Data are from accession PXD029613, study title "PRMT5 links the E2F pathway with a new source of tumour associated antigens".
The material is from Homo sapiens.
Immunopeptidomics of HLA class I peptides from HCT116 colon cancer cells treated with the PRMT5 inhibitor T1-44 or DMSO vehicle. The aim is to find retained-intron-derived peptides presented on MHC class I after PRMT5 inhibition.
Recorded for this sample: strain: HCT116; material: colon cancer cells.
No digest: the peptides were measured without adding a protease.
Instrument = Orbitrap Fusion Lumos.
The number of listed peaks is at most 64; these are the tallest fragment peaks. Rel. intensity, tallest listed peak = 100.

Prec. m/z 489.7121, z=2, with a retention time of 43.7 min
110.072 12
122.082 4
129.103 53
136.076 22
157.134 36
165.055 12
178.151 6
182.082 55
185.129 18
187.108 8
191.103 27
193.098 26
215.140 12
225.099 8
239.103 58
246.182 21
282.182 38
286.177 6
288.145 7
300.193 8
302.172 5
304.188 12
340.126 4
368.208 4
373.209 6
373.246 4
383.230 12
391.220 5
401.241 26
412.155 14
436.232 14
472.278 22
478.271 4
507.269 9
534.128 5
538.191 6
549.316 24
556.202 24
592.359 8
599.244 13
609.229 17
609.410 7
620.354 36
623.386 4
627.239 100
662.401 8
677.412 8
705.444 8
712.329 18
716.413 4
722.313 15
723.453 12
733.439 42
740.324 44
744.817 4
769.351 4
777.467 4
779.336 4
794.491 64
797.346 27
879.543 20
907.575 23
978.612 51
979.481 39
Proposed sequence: HSDTDALGY (99%)
Modifications: none
Precursor mass error: +0.6 ppm
Share of listed intensity explained: 35%
Backbone bonds with an ion: 6 of 8
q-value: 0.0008
Measured neutral mass: 977.410 Da
Explained peaks:
H immonium 110.072
Y immonium 136.076
y1 182.082
b2 225.099
y2 239.103
b3 340.126
b5-H2O 538.191
b5 556.202
a6 599.244
b6-H2O 609.229
b6 627.239
a7 712.329
b7-H2O 722.313
b7 740.324
a8 769.351
b8-H2O 779.336
b8 797.346
Probable second peptide in the scan: ALANHLIKV/2 at m/z 489.81, with b2 185.129, y2 246.182, b5 507.269, y5 609.410, b6 620.354, y6 723.453, b7 733.439, y7 794.491, y8 907.575